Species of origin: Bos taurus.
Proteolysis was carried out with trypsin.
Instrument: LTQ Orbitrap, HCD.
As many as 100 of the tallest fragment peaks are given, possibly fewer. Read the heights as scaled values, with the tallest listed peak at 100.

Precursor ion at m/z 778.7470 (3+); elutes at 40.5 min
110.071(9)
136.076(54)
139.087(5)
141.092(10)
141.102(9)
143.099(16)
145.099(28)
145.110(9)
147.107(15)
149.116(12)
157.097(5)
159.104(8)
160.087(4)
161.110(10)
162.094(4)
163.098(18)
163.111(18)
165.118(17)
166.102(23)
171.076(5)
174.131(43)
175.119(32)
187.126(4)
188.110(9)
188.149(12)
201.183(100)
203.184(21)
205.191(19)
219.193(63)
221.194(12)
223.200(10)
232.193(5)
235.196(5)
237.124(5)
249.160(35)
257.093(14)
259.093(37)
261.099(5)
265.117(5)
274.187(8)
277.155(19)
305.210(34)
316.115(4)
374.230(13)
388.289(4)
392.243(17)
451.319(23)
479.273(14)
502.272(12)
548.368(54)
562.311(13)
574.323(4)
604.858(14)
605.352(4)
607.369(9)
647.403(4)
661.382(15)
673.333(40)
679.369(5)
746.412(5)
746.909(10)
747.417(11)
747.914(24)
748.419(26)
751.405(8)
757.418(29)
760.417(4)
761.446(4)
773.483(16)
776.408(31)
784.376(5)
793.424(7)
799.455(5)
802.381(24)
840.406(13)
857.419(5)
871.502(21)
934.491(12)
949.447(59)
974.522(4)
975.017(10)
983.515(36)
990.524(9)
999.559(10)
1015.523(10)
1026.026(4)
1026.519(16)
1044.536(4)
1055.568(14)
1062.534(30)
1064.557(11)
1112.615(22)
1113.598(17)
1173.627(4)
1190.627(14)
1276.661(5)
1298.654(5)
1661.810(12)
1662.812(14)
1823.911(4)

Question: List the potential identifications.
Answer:
  (itraq8)-SSM(ox)VDK(itraq8)IFEGNNNVR (confidence 99%)

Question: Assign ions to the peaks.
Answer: 175.119 is y1; 274.187 is y2; 502.272 is y4; 673.333 is y6; 802.381 is y7; 949.447 is y8; 1062.534 is y9; 747.914 is y10++; 392.243 is b1; 479.273 is b2; 840.406 is b5; 784.376 is y7-H2O; 1044.536 is y9-H2O; 562.311 is b3-CH4SO; 661.382 is b4-CH4SO; 776.408 is b5-CH4SO; 757.418 is prec-CH4SO+++; 305.210 is tag ion; 748.419 is y10++ isotope